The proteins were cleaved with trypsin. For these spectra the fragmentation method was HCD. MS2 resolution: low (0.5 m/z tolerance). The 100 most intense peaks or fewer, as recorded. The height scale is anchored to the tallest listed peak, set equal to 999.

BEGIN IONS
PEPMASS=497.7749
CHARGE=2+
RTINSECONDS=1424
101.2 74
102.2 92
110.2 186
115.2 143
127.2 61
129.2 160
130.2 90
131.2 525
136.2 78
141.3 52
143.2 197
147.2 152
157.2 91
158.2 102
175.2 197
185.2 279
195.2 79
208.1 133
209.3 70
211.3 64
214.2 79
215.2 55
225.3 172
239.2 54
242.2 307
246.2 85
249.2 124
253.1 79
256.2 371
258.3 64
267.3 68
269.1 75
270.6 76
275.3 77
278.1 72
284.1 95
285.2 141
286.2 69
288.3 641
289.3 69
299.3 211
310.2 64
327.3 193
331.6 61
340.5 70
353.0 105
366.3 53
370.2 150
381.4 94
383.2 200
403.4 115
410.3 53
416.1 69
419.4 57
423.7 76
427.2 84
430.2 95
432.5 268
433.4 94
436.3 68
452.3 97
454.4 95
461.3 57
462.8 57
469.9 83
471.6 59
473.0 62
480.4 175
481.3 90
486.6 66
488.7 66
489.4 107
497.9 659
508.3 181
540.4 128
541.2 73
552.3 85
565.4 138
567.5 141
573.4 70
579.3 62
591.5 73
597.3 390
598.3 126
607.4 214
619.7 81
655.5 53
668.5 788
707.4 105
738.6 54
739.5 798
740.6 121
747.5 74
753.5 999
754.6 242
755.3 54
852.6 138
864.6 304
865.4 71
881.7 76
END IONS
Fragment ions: y1 +R 175.2 | y2 +I 288.3 | y3 +D 403.4 | y4 +H 540.4 | y5 +G 597.3 | y6 +A 668.5 | y7 +A 739.5 | y8 +L 852.6 | b2 +AA 143.2 | b3 +L 256.2 | b4 +A 327.3 | b8 707.4 | y1-H2O 157.2 | y1-NH3 158.2 | a2 115.2 | a4 or y5 2+ 299.3 | imm. H 110.2 | y5 13C 598.3 | y7 13C 740.6
Top hit: AALAAGHDIR [99%]
Error: -0.3 ppm; Share of listed intensity explained: 33%; Bonds covered: 8 of 9; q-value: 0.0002; Protein match: PTS system, fructose-specific IIBC component (DR_B0073, Q9RZP7); Protein positions: 27-36; Organism: Deinococcus radiodurans; Residues the ladder does not order: none